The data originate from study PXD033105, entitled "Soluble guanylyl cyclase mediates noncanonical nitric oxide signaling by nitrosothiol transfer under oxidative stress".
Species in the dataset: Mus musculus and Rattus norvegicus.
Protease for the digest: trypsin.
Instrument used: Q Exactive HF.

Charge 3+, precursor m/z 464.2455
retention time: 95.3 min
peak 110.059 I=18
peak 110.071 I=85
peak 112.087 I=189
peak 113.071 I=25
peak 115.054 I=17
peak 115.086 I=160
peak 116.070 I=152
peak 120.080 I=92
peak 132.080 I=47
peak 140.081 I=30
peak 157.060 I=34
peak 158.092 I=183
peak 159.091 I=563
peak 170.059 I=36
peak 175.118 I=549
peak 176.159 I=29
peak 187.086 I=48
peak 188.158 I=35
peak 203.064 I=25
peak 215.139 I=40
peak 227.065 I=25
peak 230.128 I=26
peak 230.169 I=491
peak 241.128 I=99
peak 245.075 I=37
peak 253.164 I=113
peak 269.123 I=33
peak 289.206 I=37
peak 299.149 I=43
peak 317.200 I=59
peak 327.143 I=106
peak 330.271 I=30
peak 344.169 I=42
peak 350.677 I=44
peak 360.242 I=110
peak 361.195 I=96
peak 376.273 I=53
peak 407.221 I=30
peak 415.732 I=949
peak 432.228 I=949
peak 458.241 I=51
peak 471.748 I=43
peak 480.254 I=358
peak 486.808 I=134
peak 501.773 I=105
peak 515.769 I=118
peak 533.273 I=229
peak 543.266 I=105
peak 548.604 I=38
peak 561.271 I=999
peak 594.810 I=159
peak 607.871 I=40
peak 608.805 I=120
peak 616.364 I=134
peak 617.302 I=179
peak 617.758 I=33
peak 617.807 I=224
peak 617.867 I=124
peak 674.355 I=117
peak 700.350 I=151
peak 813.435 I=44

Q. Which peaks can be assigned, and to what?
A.
175.118 y1
361.195 y2
317.200 b1
432.228 b2
561.271 b3
674.355 b4
415.732 b5²⁺
480.254 b6²⁺
515.769 b7²⁺
608.805 b8²⁺
158.092 y1-NH3
344.169 y2-NH3
700.350 y5-NH3
350.677 y5-NH3²⁺
543.266 b3-H2O
813.435 b5-NH3
407.221 b5-NH3²⁺
289.206 a1
533.273 a3
458.241 precursor-H2O³⁺
227.065 int DE-H2O
245.075 int DE
112.087 imm R-NH3
159.091 imm W
230.169 intact tag

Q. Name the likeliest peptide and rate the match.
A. (tmt)-SDELREAWR
P(correct): 99%